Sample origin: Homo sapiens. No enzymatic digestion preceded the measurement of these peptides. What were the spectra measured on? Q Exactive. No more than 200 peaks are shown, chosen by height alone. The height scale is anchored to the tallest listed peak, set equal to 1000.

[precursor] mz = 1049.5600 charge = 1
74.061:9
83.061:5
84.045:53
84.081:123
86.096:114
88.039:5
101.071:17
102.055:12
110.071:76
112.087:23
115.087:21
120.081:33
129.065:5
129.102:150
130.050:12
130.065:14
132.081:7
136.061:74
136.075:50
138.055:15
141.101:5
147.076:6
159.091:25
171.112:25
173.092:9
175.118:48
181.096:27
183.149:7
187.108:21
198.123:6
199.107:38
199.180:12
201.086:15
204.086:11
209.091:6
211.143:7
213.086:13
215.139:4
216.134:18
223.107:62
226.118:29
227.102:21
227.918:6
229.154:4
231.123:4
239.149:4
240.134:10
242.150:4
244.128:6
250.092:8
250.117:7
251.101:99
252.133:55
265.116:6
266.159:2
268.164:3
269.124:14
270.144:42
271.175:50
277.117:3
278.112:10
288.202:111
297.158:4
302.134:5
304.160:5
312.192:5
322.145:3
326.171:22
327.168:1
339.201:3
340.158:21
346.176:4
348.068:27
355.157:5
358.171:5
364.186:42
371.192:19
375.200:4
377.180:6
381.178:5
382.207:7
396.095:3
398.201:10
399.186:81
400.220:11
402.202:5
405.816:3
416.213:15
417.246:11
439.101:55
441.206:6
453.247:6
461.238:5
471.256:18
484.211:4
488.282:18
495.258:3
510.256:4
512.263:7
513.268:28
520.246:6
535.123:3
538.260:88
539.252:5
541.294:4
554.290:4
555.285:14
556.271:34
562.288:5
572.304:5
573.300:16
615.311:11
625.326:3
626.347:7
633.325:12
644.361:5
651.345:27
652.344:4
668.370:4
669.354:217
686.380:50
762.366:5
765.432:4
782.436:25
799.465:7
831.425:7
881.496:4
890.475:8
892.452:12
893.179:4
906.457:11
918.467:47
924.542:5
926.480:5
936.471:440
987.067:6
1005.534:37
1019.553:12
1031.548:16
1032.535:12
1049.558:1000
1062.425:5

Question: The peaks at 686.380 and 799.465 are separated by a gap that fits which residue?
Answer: The interval measures 113.085 and matches leucine or isoleucine (L/I), residue mass 113.084.

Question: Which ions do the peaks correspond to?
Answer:
y2	288.202
y3	417.246
y4	488.282
y6	686.380
y7	799.465
b2	251.101
b3	364.186
b4	461.238
b5	562.288
b6	633.325
b7	762.366
b8	918.467
y4-NH3	471.256
y5-NH3	572.304
y6-H2O	668.370
y6-NH3	669.354
y7-NH3	782.436
b6-H2O	615.311
a2	223.107
a8	890.475
precursor-H2O	1031.548
precursor-NH3	1032.535
precursor	1049.558
PTA-H2O internal	252.133
PTA internal	270.144
TAE internal	302.134
LPT internal	312.192
PTAE internal	399.186
PTAER internal	555.285
immonium T	74.061
immonium E-H2O	84.045
immonium L/I	86.096
immonium E	102.055
immonium R-NH3	112.087
immonium Y	136.075

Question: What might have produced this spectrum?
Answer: SYLPTAERL
Reliability: 99%

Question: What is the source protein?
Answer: Synaptotagmin-12 (SYT12, Q8IV01), residues 292 to 300.